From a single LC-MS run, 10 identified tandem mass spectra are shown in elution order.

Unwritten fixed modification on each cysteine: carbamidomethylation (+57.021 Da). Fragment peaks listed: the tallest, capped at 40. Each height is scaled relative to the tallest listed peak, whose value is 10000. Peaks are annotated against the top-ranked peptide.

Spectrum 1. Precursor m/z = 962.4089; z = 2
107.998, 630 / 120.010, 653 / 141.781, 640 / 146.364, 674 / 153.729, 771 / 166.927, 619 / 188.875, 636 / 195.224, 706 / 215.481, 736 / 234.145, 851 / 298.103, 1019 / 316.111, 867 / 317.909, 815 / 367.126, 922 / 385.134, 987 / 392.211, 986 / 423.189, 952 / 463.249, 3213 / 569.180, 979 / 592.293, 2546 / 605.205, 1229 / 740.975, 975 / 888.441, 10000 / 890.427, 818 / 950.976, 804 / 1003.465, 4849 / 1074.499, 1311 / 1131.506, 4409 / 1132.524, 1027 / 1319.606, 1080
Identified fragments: 234.145: y2; 392.211: y4; 463.249: y5; 592.293: y6; 888.441: y9; 1003.465: y10; 1074.499: y11; 1131.506: y12; 1319.606: y14; 316.111: b3; 605.205: b6; 298.103: b3-H2O; 385.134: b4-H2O
Proposed sequence: EDASSDSTGADPAQEAGTSK
Confidence in the match: 99%
Lower-ranked matches: none
Calculated mass: 1922.7977 Da
Matched intensity: 71%

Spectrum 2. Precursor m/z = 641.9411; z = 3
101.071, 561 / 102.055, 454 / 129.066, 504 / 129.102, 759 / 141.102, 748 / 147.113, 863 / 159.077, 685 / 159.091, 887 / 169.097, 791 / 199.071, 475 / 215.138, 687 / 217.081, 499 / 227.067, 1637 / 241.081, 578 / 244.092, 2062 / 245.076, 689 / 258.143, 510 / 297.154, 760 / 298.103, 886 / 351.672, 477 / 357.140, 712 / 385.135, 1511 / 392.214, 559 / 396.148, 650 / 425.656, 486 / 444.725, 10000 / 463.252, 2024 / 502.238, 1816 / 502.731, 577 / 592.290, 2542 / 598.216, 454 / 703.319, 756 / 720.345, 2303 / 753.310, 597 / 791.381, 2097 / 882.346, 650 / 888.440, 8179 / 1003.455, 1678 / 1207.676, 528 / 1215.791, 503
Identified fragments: 147.113: y1; 392.214: y4; 463.252: y5; 592.290: y6; 720.345: y7; 791.381: y8; 888.440: y9; 444.725: y9 2+; 1003.455: y10; 502.238: y10 2+; 245.076: b2; 129.102: y1-H2O; 703.319: y7-NH3; 351.672: y7-H2O 2+; 227.067: b2-H2O; 298.103: b3-H2O; 385.135: b4-H2O; 102.055: a1; 217.081: a2; 129.066: internal GA; 141.102: internal PA-CO; 159.077: internal AS; 169.097: internal PA; 244.092: internal GAD; 297.154: internal PAQ; 101.071: imm Q
Proposed sequence: EDASSDSTGADPAQEAGTSK
Confidence in the match: 90%
Lower-ranked matches: none
Calculated mass: 1922.7977 Da
Matched intensity: 85%

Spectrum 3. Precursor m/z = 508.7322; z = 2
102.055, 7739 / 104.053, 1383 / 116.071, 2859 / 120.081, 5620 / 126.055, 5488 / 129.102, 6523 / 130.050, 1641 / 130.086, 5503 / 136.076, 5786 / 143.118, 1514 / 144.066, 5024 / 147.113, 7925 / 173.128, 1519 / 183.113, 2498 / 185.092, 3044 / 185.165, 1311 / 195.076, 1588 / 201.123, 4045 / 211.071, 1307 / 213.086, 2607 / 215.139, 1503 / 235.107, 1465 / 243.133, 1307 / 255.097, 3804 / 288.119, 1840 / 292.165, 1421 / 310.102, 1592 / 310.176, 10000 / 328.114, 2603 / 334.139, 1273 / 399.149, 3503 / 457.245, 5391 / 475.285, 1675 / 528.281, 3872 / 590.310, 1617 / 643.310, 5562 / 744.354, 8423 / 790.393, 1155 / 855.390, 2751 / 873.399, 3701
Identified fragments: 147.113: y1; 310.176: y2; 457.245: y3; 528.281: y4; 643.310: y5; 744.354: y6; 873.399: y7; 144.066: b1; 129.102: y1-H2O; 130.086: y1-NH3; 292.165: y2-H2O; 855.390: y7-H2O; 255.097: b2-H2O; 116.071: a1; 288.119: internal TDA; 334.139: internal DAF; 102.055: imm E; 120.081: imm F; 136.076: imm Y
Proposed sequence: (+42.01)-TETDAFYK
Confidence in the match: 99%
Lower-ranked matches: none
Calculated mass: 1015.4498 Da
Matched intensity: 68%

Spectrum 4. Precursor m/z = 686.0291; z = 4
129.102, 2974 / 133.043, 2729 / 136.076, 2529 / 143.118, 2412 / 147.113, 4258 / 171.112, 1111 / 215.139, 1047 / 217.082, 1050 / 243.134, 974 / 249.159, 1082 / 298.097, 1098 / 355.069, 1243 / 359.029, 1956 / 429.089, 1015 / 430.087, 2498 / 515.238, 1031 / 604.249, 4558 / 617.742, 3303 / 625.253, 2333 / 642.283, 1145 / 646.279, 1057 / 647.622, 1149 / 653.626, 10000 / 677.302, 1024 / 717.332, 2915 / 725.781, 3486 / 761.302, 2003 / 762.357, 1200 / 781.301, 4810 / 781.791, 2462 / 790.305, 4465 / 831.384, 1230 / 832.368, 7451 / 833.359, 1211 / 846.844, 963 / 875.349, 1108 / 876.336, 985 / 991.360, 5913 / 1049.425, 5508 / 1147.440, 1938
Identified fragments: 147.113: y1; 515.238: y4; 646.279: y5; 761.302: y6; 876.336: y7; 991.360: y8; 1147.440: y10; 617.742: y11 2+; 725.781: y13 2+; 790.305: y14 2+; 846.844: y15 2+; 875.349: y16 2+; 604.249: b5; 717.332: b6; 832.368: b7; 1049.425: b9; 129.102: y1-H2O; 781.301: y14-H2O 2+; 781.791: y14-NH3 2+; 133.043: a1; 143.118: internal GI-CO; 171.112: internal GI; 215.139: internal EL-CO; 217.082: internal TD; 243.134: internal EL; 298.097: internal CH
Proposed sequence: CRGTELDCGIETDSGVDDDMACHK
Confidence in the match: 99%
Lower-ranked matches: none
Calculated mass: 2740.0833 Da
Matched intensity: 71%

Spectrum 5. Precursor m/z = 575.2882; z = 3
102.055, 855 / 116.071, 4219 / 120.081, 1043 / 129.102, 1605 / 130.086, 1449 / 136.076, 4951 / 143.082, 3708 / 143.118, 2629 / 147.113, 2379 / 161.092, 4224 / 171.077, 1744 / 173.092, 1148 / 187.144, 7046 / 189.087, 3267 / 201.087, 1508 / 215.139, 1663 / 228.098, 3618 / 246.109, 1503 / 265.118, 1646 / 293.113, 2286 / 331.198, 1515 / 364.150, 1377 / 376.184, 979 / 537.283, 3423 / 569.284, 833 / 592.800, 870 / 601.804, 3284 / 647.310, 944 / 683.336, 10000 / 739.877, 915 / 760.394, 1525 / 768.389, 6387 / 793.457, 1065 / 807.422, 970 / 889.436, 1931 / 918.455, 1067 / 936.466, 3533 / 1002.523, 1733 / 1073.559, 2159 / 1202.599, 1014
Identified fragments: 147.113: y1; 376.184: y3; 647.310: y5; 760.394: y6; 889.436: y7; 1002.523: y8; 1073.559: y9; 537.283: y9 2+; 1202.599: y10; 601.804: y10 2+; 683.336: y11 2+; 739.877: y12 2+; 768.389: y13 2+; 189.087: b2; 246.109: b3; 129.102: y1-H2O; 130.086: y1-NH3; 592.800: y10-H2O 2+; 171.077: b2-H2O; 228.098: b3-H2O; 161.092: a2; 569.284: parent-H2O 3+; 173.092: internal EA-CO; 201.087: internal EA; 265.118: internal YE-CO; 293.113: internal YE; 364.150: internal YEA; 102.055: imm E; 136.076: imm Y
Proposed sequence: STGIYEALELRDNDK
Confidence in the match: 99%
Lower-ranked matches: none
Calculated mass: 1722.8424 Da
Matched intensity: 71%

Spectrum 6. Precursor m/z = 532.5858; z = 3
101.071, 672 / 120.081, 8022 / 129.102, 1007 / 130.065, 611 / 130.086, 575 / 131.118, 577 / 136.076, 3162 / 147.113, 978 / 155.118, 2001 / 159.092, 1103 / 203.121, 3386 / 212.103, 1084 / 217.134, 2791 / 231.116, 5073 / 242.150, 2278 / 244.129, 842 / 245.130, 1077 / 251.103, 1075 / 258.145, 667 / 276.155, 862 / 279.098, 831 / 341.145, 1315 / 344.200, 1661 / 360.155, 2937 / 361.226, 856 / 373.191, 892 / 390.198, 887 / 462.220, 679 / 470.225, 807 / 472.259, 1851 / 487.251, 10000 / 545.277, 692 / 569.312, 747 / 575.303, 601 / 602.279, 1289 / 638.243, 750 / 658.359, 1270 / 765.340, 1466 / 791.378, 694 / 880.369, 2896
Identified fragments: 147.113: y1; 276.155: y2; 390.198: y3; 487.251: y4; 244.129: y4 2+; 602.279: y5; 765.340: y6; 880.369: y7; 231.116: b2; 344.200: b3; 472.259: b4; 569.312: b5; 129.102: y1-H2O; 130.086: y1-NH3; 258.145: y2-H2O; 470.225: y4-NH3; 203.121: a2; 212.103: internal PN; 242.150: internal LQ; 245.130: internal ML; 251.103: internal DY-CO; 279.098: internal DY; 341.145: internal PNE; 360.155: internal PFD; 373.191: internal MLQ; 638.243: internal PFDYD; 101.071: imm Q; 120.081: imm F; 136.076: imm Y
Proposed sequence: VMLQPFDYDPNEK
Confidence in the match: 99%
Lower-ranked matches: none
Calculated mass: 1594.7337 Da
Matched intensity: 83%

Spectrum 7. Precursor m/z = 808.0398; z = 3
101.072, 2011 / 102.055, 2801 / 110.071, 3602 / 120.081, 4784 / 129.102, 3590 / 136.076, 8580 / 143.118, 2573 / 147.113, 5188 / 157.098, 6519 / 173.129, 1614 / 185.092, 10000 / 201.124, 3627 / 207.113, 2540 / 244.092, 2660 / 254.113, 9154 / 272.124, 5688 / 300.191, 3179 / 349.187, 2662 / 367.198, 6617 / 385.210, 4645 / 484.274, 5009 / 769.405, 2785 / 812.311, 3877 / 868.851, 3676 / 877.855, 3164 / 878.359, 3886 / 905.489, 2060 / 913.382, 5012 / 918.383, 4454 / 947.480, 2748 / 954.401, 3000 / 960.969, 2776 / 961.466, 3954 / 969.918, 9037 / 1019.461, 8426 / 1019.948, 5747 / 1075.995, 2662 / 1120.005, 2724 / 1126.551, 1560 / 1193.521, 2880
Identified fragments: 1193.521: y10; 877.855: y15 2+; 913.382: y16 2+; 969.918: y17 2+; 1019.461: y18 2+; 1075.995: y19 2+; 185.092: b2; 272.124: b3; 385.210: b4; 484.274: b5; 868.851: y15-H2O 2+; 254.113: b3-H2O; 367.198: b4-H2O; 157.098: a2; 173.129: internal SI-CO; 201.124: internal SI; 300.191: internal SIV; 101.072: imm Q; 102.055: imm E; 110.071: imm H; 878.359: y15 2+ M+1
Proposed sequence: SPSIVLADADMEHAVEQCHEAL
Confidence in the match: 90%
Lower-ranked matches: none
Calculated mass: 2421.0941 Da
Matched intensity: 60%

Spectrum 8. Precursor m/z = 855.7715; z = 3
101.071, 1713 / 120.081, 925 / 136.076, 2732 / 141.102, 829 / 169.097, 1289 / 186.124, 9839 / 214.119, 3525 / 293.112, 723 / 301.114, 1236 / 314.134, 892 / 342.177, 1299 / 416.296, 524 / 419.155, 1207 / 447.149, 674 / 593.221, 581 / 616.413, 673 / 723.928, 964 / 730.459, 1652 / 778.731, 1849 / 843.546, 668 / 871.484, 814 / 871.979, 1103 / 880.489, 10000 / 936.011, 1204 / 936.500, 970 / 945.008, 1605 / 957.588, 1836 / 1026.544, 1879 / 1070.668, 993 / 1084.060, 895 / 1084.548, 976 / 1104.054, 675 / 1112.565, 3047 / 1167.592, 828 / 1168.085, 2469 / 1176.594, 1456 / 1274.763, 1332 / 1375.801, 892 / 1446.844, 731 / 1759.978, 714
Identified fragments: 416.296: y3; 616.413: y5; 730.459: y6; 843.546: y7; 957.588: y8; 1070.668: y9; 1274.763: y11; 1375.801: y12; 1446.844: y13; 723.928: y13 2+; 1759.978: y16; 880.489: y16 2+; 945.008: y17 2+; 1026.544: y18 2+; 1084.060: y19 2+; 1112.565: y20 2+; 1176.594: y21 2+; 214.119: b2; 342.177: b3; 871.484: y16-H2O 2+; 871.979: y16-NH3 2+; 936.011: y17-H2O 2+; 936.500: y17-NH3 2+; 1104.054: y20-NH3 2+; 1167.592: y21-H2O 2+; 1168.085: y21-NH3 2+; 186.124: a2; 293.112: internal YE; 301.114: internal QGD; 314.134: internal PTD; 101.071: imm Q; 120.081: imm F; 136.076: imm Y
Proposed sequence: NVQGDYEPTDATGFININSLRLK
Confidence in the match: 99%
Lower-ranked matches: none
Calculated mass: 2564.2871 Da
Matched intensity: 89%

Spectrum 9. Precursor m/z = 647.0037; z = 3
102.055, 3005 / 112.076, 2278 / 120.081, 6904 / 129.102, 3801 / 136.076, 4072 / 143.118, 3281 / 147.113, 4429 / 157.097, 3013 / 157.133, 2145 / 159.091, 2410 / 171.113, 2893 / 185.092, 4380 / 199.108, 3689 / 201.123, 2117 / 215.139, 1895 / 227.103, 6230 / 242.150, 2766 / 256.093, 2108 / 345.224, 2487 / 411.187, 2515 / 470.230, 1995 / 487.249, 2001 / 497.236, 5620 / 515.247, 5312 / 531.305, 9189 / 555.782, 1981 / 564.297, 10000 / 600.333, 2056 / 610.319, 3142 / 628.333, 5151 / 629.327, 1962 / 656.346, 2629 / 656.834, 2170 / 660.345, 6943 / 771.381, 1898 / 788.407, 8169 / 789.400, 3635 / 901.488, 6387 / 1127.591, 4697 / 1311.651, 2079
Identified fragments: 345.224: y3; 531.305: y4; 660.345: y5; 788.407: y6; 901.488: y7; 1127.591: y9; 564.297: y9 2+; 1311.651: y11; 656.346: y11 2+; 515.247: b6; 628.333: b7; 171.113: y2-H2O; 771.381: y6-NH3; 555.782: y9-NH3 2+; 256.093: b3-H2O; 497.236: b6-H2O; 610.319: b7-H2O; 487.249: a6; 600.333: a7; 157.097: internal PS-CO; 185.092: internal PS; 199.108: internal PE-CO; 227.103: internal PE; 242.150: internal LQ; 411.187: internal PSPE; 102.055: imm E; 159.091: imm W
Proposed sequence: N(+0.98)GTAGLIPSPELQEWRVA
Confidence in the match: 90%
Lower-ranked matches: none
Calculated mass: 1937.9847 Da
Matched intensity: 73%

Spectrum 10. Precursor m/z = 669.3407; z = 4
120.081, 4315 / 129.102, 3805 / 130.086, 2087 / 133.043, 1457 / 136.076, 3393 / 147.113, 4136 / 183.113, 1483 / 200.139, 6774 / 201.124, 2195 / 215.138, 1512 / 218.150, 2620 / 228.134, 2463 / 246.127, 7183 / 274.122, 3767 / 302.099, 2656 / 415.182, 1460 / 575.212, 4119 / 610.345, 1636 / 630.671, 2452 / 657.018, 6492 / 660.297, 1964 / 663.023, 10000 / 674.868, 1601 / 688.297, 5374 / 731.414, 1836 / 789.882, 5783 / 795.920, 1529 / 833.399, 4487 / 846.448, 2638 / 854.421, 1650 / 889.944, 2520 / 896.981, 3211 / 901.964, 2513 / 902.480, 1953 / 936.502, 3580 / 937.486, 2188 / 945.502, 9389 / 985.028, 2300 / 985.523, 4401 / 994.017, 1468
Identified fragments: 147.113: y1; 218.150: y2; 610.345: y11 2+; 674.868: y12 2+; 731.414: y13 2+; 795.920: y14 2+; 846.448: y15 2+; 896.981: y16 2+; 945.502: y17 2+; 630.671: y17 3+; 994.017: y18 2+; 663.023: y18 3+; 274.122: b2; 575.212: b5; 688.297: b6; 129.102: y1-H2O; 130.086: y1-NH3; 200.139: y2-H2O; 201.124: y2-NH3; 936.502: y17-H2O 2+; 985.028: y18-H2O 2+; 985.523: y18-NH3 2+; 133.043: a1; 246.127: a2; 660.297: a6; 302.099: internal GED; 415.182: internal LGED; 136.076: imm Y
Proposed sequence: CLGEDLPPTTELEEGLRNGVYLAK
Confidence in the match: 99%
Lower-ranked matches: none
Calculated mass: 2673.3320 Da
Matched intensity: 73%

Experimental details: The specimen is from Homo sapiens. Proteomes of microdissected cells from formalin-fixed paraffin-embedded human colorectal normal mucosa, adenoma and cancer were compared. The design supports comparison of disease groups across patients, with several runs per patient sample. Conditions of this sample: material: colorectal tissue, microdissected cells (FFPE); clinical group: cancer. Method used for fragmentation: HCD.